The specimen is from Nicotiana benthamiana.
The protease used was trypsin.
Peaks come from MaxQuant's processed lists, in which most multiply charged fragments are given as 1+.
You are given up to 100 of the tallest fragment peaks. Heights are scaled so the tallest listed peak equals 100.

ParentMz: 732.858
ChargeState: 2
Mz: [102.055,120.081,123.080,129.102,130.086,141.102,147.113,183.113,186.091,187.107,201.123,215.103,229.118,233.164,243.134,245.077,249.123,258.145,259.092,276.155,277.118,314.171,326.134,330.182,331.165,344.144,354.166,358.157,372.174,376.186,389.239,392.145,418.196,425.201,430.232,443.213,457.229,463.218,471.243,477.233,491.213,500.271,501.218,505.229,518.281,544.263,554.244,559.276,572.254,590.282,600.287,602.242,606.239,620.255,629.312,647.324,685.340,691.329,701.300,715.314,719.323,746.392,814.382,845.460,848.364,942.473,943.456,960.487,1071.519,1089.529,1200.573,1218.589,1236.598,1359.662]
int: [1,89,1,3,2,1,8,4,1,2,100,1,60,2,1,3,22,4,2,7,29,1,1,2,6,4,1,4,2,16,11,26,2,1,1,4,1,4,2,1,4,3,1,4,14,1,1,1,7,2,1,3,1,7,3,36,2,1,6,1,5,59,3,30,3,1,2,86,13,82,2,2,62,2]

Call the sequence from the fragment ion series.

A precursor at m/z 732.858 with charge 2+ means a neutral mass of 1463.701 Da.

Start at 19.018 (water plus a proton) and follow the y series from the C-terminus:
y1 147.113: +128.095 = K
y2 276.155: +129.042 = E
y3 389.239: +113.084 = L/I
y4 518.281: +129.042 = E
y5 647.324: +129.043 = E
y6 746.392: +99.068 = V
y7 845.460: +99.068 = V
y8 960.487: +115.027 = D
y9 1089.529: +129.042 = E
y10 1236.598: +147.069 = F
Last y -> MH+ (whole peptide): 228.11 = a gap that may be D + L/I, or E + V, or M + P (this step gives no order)

b series read N-terminus first; origin at a proton (1.007):
b2 229.118: +228.111 = a gap that may be D + L/I, or E + V, or M + P (this step gives no order)
b3 376.186: +147.068 = F
b4 505.229: +129.043 = E
b5 620.255: +115.026 = D
b6 719.323: +99.068 = V

That gives {228.111}FEDVVEELEK; these steps do not settle the rest. Mass does not tell L from I, so L stands for either.

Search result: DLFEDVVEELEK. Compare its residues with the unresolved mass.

228.111: DL, 228.111 by calculation
Total: 1463.703 Da calculated, 1463.701 Da from the precursor.

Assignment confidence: 99%
Peak identities:
m/z 102.055: immonium E
m/z 120.081: immonium F
m/z 129.102: y1-H2O
m/z 130.086: y1-NH3
m/z 147.113: y1
m/z 187.107: DV-CO internal
m/z 201.123: a2
m/z 215.103: DV internal
m/z 229.118: b2
m/z 243.134: EL internal
m/z 245.077: ED internal
m/z 249.123: FE-CO internal
m/z 258.145: y2-H2O
m/z 259.092: EE internal
m/z 276.155: y2
m/z 277.118: FE internal
m/z 314.171: DVV internal
m/z 326.134: EDV-H2O internal
m/z 344.144: EDV internal
m/z 354.166: EEL-H2O internal
m/z 372.174: EEL internal
m/z 376.186: b3
m/z 389.239: y3
m/z 392.145: FED internal
m/z 443.213: EDVV internal
m/z 457.229: VVEE internal
m/z 471.243: VEEL internal
m/z 477.233: a4
m/z 491.213: FEDV internal
m/z 500.271: y4-H2O
m/z 501.218: EELE internal
m/z 505.229: b4
m/z 518.281: y4
m/z 602.242: b5-H2O
m/z 620.255: b5
m/z 629.312: y5-H2O
m/z 647.324: y5
m/z 691.329: a6
m/z 719.323: b6
m/z 746.392: y6
m/z 845.460: y7
m/z 942.473: y8-H2O
m/z 943.456: y8-NH3
m/z 960.487: y8
m/z 1071.519: y9-H2O
m/z 1089.529: y9
m/z 1218.589: y10-H2O
m/z 1236.598: y10